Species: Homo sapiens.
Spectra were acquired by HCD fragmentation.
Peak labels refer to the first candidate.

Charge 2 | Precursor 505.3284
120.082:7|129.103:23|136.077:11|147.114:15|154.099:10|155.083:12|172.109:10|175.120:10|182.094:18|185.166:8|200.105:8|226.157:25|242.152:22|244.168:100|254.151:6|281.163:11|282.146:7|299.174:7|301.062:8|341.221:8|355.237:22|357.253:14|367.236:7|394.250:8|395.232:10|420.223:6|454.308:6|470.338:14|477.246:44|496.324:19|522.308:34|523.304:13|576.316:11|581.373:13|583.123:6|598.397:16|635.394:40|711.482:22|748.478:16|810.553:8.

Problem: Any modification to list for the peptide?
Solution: Modifications to report: none.

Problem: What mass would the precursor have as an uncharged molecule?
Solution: 1008.642 Da. Working: subtract the proton mass 1.00728 from the m/z, then multiply by 2.

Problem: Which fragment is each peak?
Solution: 147.114 [y1 +K] | 244.168 [y2 +P] | 357.253 [y3 +L] | 470.338 [y4 +L] | 598.397 [y5 +Q] | 711.482 [y6 +L] | 810.553 [y7 +V] | 200.105 [b2 +QA] | 299.174 [b3 +V] | 129.103 [y1-H2O] | 226.157 [y2-H2O] | 581.373 [y5-NH3] | 182.094 [b2-H2O] | 281.163 [b3-H2O] | 282.146 [b3-NH3] | 394.250 [b4-H2O] | 395.232 [b4-NH3] | 522.308 [b5-H2O] | 635.394 [b6-H2O] | 748.478 [b7-H2O] | 172.109 [a2] | 496.324 [precursor-H2O++] | 242.152 [int(LQ)] | 341.221 [int(VLQ)] | 355.237 [int(LQL)] | 454.308 [int(VLQL)]

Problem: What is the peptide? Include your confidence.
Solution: QAVLQLLPK - confident, 99%

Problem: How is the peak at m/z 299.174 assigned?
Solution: m/z: 299.174 | Ion: b3 | Description: the first 3 residues (QAV), charge 1+

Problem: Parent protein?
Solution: Neutral cholesterol ester hydrolase 1 (NCEH1, Q6PIU2), residues 331 to 339.

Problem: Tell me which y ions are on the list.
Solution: y1, y2, y3, y4, y5, y6 and y7.